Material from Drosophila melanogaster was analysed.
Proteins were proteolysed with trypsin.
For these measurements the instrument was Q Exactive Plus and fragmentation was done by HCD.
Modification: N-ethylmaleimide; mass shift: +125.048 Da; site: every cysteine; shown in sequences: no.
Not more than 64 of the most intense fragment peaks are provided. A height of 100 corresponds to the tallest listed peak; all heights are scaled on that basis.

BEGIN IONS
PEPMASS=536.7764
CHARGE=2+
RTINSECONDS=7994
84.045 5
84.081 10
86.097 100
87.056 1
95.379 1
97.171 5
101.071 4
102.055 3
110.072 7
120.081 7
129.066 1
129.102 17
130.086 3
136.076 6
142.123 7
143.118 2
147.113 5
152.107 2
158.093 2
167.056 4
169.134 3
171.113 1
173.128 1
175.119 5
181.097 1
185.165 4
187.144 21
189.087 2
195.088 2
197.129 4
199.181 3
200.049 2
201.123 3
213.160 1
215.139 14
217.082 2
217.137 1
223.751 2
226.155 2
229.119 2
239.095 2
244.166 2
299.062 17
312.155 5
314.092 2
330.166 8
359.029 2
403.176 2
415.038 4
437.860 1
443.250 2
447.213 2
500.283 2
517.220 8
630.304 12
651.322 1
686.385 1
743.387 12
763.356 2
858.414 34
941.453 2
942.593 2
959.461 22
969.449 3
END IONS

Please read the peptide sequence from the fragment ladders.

Given a precursor m/z of 536.7764 and a charge of 2+, the neutral mass equals 1071.538 Da.

Reading from the C-terminal end, the y series starts at water plus a proton (19.018):
y1 175.119: +156.101 = R
y2 403.176: +228.057 = C(+125.05)
y3 517.220: +114.044 = N
y4 630.304: +113.084 = L/I
y5 743.387: +113.083 = L/I
y6 858.414: +115.027 = D
y7 959.461: +101.047 = T
Difference between MH+ and the last y ion: 113.08 = L/I

The b ladder begins at 1.007 (a proton) and is read from the N-terminus:
b2 215.139: +214.132 = maybe L/I + T; order not shown
b3 330.166: +115.027 = D
b4 443.250: +113.084 = L/I

This spectrum was matched to ITDLLNCR, which has a computed mass of 1071.538 Da. The masses do not tell L from I, so that choice is not read from the ladders.

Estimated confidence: near certain, 99%
Interpreted peaks:
- 86.097: Imm-L/I
- 858.414: y6
- 959.461: y7
- 187.144: a2
- 215.139: b2
- 630.304: y4
- 743.387: y5
- 330.166: b3
- 517.220: y3
- 175.119: y1
- 312.155: b3-18
- 197.129: b2-18
- 201.123: int. DL-28
- 403.176: y2
- 217.082: int. TD
- 229.119: int. DL
- 941.453: y7-18
- 443.250: b4
- 189.087: int. TD-28
- 158.093: y1-17
- 87.056: Imm-N